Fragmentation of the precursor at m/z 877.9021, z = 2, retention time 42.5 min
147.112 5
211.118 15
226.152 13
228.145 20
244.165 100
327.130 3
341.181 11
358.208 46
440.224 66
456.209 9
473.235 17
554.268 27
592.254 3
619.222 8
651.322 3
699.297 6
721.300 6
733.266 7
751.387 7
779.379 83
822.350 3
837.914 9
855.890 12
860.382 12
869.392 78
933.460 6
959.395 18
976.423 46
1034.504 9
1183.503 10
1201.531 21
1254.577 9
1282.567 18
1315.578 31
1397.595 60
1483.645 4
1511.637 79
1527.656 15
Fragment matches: 147.11 is y1 | 244.17 is y2 | 358.21 is y3 | 473.24 is y4 | 721.30 is y6 | 822.35 is y7 | 976.42 is y9 | 1201.53 is y11 | 1315.58 is y12 | 1527.66 is y14 | 228.15 is b2 | 440.22 is b4 | 554.27 is b5 | 651.32 is b6 | 779.38 is b7 | 933.46 is b9 | 1034.50 is b10 | 1183.50 is b11 | 592.25 is b11++ | 1282.57 is b12 | 1397.60 is b13 | 699.30 is b13++ | 1511.64 is b14 | 341.18 is y3-NH3 | 456.21 is y4-NH3 | 959.40 is y9-NH3 | 211.12 is b2-NH3 | 751.39 is a7 | 1254.58 is a12 | 1483.65 is a14 | 869.39 is parent-NH3++ | 327.13 is int. PDN | 619.22 is int. PGTC[Methylthio]VD
Best hit: ARPDNPQPGTC[Methylthio]VDNPK
Chance of being right: 99%
Formula: C71H115N23O25S2
Precursor error: +1.2 ppm
Intensity explained: 94%
Backbone bonds with an ion: 12 of 15
Measured neutral mass: 1753.790 Da
Specificity: one end was not made by the enzyme
Residues whose order the peaks leave open: A1-R2, P3-D4, P8-G9

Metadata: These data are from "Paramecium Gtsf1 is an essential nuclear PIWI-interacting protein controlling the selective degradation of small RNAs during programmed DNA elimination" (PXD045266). Biological source: Paramecium triaurelia. Sample details: strain: 51; material: whole cells; time: about 1.5 h before onset of autogamy; extract: anti-FLAG immunoprecipitation. Digested with trypsin. The experiment used LTQ Orbitrap Elite as its mass spectrometer.